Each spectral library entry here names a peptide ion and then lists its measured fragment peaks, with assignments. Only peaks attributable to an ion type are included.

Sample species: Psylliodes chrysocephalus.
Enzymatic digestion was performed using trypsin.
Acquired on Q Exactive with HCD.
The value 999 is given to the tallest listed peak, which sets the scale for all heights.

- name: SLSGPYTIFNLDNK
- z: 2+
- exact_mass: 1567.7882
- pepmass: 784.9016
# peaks
(173.128,999) = a2
(201.123,576) = b2
(750.378,520) = y6
(964.508,417) = y8
(129.102,317) = y1-H2O
(863.462,302) = y7
(261.156,270) = y2
(120.081,248) = imm F
(612.816,235) = y10 2+
(603.311,226) = y5
(327.166,224) = b4-H2O
(1224.624,221) = y10
(1368.681,219) = y12
(376.183,185) = y3
(233.128,182) = internal PY-CO
(1127.576,149) = y9
(136.075,147) = imm Y
(1281.647,147) = y11
(147.113,144) = y1
(200.139,121) = internal NL-CO
(228.135,107) = internal NL
(242.114,104) = internal SGP
(345.178,96) = b4
(489.269,92) = y4
(261.123,90) = internal PY
(288.155,89) = b3
(229.117,81) = internal LD
Match probability: 99%

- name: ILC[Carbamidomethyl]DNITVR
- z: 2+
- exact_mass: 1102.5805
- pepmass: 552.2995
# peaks
(86.097,999) = imm L/I
(877.419,719) = y7
(199.181,691) = a2
(717.389,251) = y6
(227.176,203) = b2
(175.119,166) = y1
(602.363,156) = y5
(439.213,148) = y7 2+
(133.043,145) = imm C(cam)
(375.235,127) = y3
(990.503,118) = y8
(173.128,101) = internal TV-CO
(215.139,94) = internal IT
(495.755,81) = y8 2+
(201.124,57) = internal TV
(276.065,48) = internal C[Carbamidomethyl]D
(274.187,41) = y2
(274.121,39) = internal LC[Carbamidomethyl]
Match probability: 99%

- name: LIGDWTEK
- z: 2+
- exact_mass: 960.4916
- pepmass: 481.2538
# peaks
(86.097,999) = imm L/I
(199.180,944) = a2
(735.331,498) = y6
(227.176,147) = b2
(130.086,88) = y1-NH3
(276.156,88) = y2
(563.277,80) = y4
(848.415,72) = y7
(377.203,68) = y3
(147.113,62) = y1
(159.092,48) = imm W
(258.143,46) = y2-H2O
(129.102,37) = y1-H2O
(460.181,30) = internal GDWT
(74.061,28) = imm T
Match probability: 99%

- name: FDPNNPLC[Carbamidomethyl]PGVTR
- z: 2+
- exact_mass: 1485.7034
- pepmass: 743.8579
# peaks
(899.477,999) = y8
(612.811,611) = y11 2+
(529.309,560) = y5
(326.145,408) = internal PNN
(212.103,390) = internal PN
(689.342,265) = y6
(120.081,236) = imm F
(1013.519,224) = y9
(175.119,124) = y1
(588.240,105) = b5
(604.299,105) = y11-NH3 2+
(802.423,101) = y7
(735.342,88) = parent-NH3 2+
(1224.609,83) = y11
(571.213,82) = b5-NH3
(450.241,77) = y8 2+
(276.164,76) = y2
Match probability: 99%

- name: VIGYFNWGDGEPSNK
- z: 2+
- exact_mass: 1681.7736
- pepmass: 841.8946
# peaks
(445.240,999) = y4
(185.165,804) = a2
(803.353,543) = y8
(270.181,417) = b3
(1470.626,376) = y13
(1250.544,370) = y11
(213.160,364) = b2
(1103.477,337) = y10
(136.076,309) = imm Y
(989.432,276) = y9
(631.306,267) = y6
(120.081,186) = imm F
(746.330,109) = y7
(428.215,100) = y4-NH3
(261.156,99) = y2
(368.160,97) = internal GYF
(129.103,96) = y1-H2O
(427.232,91) = y4-H2O
(262.119,73) = internal FN
Match probability: 99%